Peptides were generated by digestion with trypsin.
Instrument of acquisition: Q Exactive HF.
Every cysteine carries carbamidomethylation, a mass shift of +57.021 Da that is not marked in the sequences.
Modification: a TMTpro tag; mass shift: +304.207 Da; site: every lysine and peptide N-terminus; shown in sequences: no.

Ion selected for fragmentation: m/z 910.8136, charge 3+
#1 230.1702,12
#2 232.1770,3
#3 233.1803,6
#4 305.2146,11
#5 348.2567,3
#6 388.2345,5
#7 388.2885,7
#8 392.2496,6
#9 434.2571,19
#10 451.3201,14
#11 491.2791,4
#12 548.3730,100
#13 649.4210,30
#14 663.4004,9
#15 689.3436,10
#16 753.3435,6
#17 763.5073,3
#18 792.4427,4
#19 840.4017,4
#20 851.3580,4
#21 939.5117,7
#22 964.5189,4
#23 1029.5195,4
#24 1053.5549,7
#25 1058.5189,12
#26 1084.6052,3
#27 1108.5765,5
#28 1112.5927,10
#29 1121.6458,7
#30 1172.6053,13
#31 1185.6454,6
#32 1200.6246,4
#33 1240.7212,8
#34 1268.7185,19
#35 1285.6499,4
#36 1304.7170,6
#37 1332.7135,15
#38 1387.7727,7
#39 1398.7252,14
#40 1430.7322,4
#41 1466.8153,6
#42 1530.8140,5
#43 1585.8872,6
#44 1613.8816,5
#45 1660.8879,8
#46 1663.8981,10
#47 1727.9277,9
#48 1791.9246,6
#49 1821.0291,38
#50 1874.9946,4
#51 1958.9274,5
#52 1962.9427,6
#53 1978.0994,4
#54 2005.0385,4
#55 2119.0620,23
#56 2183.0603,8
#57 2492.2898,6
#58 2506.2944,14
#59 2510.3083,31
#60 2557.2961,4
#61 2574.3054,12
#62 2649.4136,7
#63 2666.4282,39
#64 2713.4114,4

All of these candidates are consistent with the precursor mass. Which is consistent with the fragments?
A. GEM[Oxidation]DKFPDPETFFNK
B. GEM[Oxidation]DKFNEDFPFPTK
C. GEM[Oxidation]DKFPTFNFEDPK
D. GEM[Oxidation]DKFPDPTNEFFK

Best fit: C
Looking at matched b and y ions, we get 7 for A, 8 for B, 16 for C and 7 for D.

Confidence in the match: 98%
Interpreted peaks: 451.32 = y(1) | 548.37 = y(2) | 663.40 = y(3) | 792.44 = y(4) | 939.51 = y(5) | 1053.55 = y(6) | 1200.62 = y(7) | 1398.73 = y(9) | 1978.10 = y(11) | 491.28 = b(2) | 753.34 = b(4) | 1185.65 = b(5) | 1332.71 = b(6) | 1530.81 = b(8) | 1791.92 = b(10) | 2183.06 = b(13) | 689.34 = b(4)-CH4SO | 1121.65 = b(5)-CH4SO | 1268.72 = b(6)-CH4SO | 1466.82 = b(8)-CH4SO | 1613.88 = b(9)-CH4SO | 1727.93 = b(10)-CH4SO | 1874.99 = b(11)-CH4SO | 2119.06 = b(13)-CH4SO | 1304.72 = a(6) | 305.21 = intact tag